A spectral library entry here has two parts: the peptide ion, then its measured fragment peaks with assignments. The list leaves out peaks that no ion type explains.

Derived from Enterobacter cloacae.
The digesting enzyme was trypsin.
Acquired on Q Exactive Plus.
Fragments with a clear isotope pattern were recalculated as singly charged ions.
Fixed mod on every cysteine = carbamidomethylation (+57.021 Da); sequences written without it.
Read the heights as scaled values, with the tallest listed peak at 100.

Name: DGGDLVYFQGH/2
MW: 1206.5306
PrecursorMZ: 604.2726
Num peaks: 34
84.045 10 Imm-Q-17
86.097 81 Imm-L/I
88.040 9 a1
101.072 13 Imm-Q
110.072 41 Imm-H
120.081 23 Imm-F
136.076 20 Imm-Y
145.061 16 a2
156.077 56 y1
173.056 40 b2
185.165 10 int(LV-28)
195.088 8 y2-18
201.123 10 int(DL-28)
213.098 79 y2
213.159 5 int(LV)
229.118 9 int(DL)
230.077 41 b3
263.139 7 int(VY)
276.133 7 int(FQ)
286.138 7 int(GDL)
323.145 13 y3-18
324.130 30 y3-17
327.093 12 b4-18
341.157 33 y3
343.163 8 int(GGDL)
345.104 100 b4
430.193 24 a5
440.176 12 b5-18
458.188 31 b5
488.225 49 y4
634.264 5 y5-17
651.288 94 y5
750.358 50 y6
863.444 13 y7
P(correct): 99%